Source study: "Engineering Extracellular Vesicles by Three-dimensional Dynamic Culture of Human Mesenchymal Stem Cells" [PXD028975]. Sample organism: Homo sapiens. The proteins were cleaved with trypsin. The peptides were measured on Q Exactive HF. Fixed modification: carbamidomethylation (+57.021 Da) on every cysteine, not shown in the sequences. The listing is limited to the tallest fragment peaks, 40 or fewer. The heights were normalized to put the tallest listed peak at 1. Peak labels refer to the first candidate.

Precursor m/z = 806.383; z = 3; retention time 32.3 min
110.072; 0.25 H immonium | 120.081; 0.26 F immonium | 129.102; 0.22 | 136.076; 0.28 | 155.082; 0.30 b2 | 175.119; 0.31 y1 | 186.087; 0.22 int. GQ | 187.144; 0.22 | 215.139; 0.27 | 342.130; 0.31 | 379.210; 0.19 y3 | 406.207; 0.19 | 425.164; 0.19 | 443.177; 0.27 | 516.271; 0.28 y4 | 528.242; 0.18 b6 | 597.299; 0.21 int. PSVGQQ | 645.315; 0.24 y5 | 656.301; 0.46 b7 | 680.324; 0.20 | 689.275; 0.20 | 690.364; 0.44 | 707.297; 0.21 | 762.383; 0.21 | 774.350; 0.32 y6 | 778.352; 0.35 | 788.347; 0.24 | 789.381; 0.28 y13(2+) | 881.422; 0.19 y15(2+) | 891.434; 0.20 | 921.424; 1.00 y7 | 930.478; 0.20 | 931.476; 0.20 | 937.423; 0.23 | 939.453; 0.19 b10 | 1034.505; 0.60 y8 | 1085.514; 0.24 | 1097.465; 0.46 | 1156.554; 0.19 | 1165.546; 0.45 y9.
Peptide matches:
1. PGTSGQQPSVGQQMIFEEHGFR, 99%
Monoisotopic mass: 2416.1230 Da; Intensity explained: 52%; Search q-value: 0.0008; From protein: Fibronectin (FN1, P02751); Measured neutral mass: 2416.127 Da; Stretches of unproven order: P1-G2, T3-Q6, P8-S9, G11-Q13, G20-F21